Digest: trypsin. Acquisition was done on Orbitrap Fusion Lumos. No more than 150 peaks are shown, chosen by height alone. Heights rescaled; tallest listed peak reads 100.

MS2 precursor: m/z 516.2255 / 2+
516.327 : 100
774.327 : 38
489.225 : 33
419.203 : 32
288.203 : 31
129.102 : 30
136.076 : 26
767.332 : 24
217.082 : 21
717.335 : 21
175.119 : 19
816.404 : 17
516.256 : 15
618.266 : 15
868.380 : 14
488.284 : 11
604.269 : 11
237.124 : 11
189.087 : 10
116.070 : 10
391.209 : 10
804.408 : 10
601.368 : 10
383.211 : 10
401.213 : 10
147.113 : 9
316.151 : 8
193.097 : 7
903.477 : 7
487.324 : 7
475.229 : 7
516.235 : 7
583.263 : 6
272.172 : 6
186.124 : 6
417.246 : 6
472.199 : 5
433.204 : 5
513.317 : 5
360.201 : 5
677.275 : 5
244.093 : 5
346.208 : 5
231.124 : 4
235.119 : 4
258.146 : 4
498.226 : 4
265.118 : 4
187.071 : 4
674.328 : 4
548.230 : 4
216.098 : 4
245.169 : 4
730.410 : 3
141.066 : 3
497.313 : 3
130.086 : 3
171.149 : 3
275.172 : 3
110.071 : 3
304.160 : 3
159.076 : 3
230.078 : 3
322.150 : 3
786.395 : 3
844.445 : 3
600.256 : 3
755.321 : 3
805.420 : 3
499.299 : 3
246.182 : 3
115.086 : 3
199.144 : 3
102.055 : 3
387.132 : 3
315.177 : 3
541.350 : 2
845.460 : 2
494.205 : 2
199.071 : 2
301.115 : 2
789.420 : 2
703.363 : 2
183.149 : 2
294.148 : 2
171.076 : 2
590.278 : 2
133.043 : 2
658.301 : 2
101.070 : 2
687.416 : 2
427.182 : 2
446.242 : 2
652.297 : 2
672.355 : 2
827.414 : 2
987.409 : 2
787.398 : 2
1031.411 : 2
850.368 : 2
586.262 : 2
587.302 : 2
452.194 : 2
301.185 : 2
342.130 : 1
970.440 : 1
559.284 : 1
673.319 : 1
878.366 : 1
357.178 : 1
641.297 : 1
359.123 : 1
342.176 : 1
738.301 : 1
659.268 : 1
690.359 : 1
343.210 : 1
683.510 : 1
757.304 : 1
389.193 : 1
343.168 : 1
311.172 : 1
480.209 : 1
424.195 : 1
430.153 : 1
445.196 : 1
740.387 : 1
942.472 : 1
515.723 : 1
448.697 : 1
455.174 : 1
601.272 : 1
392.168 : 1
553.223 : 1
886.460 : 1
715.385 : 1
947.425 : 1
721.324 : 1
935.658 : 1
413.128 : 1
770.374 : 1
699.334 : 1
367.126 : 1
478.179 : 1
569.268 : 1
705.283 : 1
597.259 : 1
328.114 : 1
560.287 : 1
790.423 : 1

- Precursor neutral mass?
  The calculation (m/z − 1.00728) × 2 returns 1030.436 Da.

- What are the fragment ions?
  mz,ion
102.06,imm. E
136.08,imm. Y
175.12,y1+
237.12,a2+
265.12,b2+
360.20,y3+
475.23,y4+
586.26,y5-H2O+
604.27,y5+
767.33,y6+
850.37,y7-H2O+
868.38,y7+

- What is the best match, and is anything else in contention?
  YTYEDNAR (0.99)
Probable second peptide in the scan: SEVVEPGC[Carbamidomethyl]R/2 at m/z 516.74, with b2+ 217.08, b3+ 316.15, y3+ 392.17, y4+ 489.23, y5+ 618.27, y6+ 717.34, y7+ 816.40